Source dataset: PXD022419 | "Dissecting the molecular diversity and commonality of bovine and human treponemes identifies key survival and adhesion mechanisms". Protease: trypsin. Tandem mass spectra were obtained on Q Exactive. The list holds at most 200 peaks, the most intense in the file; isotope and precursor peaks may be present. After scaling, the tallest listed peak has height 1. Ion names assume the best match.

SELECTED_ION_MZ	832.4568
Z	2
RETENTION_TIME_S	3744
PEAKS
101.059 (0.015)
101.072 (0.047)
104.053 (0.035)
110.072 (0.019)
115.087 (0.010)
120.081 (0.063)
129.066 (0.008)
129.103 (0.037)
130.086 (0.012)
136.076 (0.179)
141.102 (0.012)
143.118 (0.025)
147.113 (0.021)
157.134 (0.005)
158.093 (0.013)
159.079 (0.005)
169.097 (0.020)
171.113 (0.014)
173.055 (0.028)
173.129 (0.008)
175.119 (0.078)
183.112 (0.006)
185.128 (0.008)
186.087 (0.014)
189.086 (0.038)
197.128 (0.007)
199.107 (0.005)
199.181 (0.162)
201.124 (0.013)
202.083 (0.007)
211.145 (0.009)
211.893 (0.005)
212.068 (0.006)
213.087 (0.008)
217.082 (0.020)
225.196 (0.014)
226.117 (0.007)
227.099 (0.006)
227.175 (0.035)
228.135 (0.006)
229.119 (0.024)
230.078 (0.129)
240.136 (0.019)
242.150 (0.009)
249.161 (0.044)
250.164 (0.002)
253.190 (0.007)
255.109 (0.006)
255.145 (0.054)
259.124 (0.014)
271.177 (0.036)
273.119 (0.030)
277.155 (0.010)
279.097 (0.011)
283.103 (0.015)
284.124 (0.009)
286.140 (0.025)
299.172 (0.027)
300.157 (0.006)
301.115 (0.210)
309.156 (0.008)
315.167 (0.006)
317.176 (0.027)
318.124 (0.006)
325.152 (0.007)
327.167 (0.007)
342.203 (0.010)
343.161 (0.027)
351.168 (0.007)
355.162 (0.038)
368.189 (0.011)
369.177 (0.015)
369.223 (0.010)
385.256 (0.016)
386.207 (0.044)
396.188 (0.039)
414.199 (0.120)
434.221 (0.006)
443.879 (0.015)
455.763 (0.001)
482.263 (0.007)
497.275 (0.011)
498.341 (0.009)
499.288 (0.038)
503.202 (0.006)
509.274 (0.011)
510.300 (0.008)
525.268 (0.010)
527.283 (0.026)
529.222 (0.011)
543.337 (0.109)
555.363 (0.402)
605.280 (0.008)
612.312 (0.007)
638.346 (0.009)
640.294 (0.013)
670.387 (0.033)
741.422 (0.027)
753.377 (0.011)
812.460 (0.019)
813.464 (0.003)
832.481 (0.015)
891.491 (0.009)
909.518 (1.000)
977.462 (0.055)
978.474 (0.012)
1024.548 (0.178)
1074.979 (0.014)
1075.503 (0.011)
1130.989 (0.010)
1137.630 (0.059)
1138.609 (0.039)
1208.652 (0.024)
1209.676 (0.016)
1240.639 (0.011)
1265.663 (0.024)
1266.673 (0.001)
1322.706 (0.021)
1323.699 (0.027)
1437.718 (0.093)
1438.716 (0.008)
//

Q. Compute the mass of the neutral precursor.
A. 1662.899 Da [(m/z − 1.00728) × 2].

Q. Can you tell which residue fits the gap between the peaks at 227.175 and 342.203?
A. Gap 115.028: asparagine (N) with deamidation, residue mass 115.027.

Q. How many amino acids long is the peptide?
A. Peptide length = 17 residues.

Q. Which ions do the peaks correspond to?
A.
* 101.072 = GA-CO internal
* 129.066 = GA internal
* 141.102 = PA-CO internal
* 143.118 = GL-CO internal
* 157.134 = AI-CO internal
* 158.093 = y1-NH3
* 169.097 = PA internal
* 171.113 = GL internal
* 173.055 = N[+0.9840]G internal
* 175.119 = y1
* 185.128 = AI internal
* 186.087 = GGA internal
* 199.181 = a2
* 201.124 = LN[+0.9840]-CO internal
* 211.145 = LP internal
* 213.087 = DP internal
* 227.175 = b2
* 229.119 = LN[+0.9840] internal
* 230.078 = N[+0.9840]GG internal
* 240.136 = PAA internal
* 242.150 = GAI internal
* 255.145 = y2-NH3
* 284.124 = DPA internal
* 286.140 = LN[+0.9840]G internal
* 299.172 = GGAI internal
* 300.157 = AID internal
* 301.115 = N[+0.9840]GGA internal
* 342.203 = b3
* 343.161 = LN[+0.9840]GG internal
* 355.162 = DPAA internal
* 385.256 = y3
* 498.341 = y4
* 499.288 = a6
* 509.274 = b6-H2O
* 525.268 = PAADGL internal
* 527.283 = b6
* 555.363 = y5
* 670.387 = y6
* 741.422 = y7
* 812.460 = y8
* 813.464 = y8 M+1
* 891.491 = y9-H2O
* 909.518 = y9
* 1024.548 = y10
* 1137.630 = y11
* 1208.652 = y12
* 1265.663 = y13
* 1266.673 = y13 M+1
* 1322.706 = y14
* 1323.699 = y14 M+1
* 1437.718 = y15
* 1438.716 = y15 M+1

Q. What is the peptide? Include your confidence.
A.
1) ILN[+0.9840]GGAIDPAADGLLPR: 0.98

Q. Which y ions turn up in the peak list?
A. y1, y3, y4, y5, y6, y7, y8, y9, y10, y11, y12, y13, y14 and y15.

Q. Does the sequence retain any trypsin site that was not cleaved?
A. None were missed.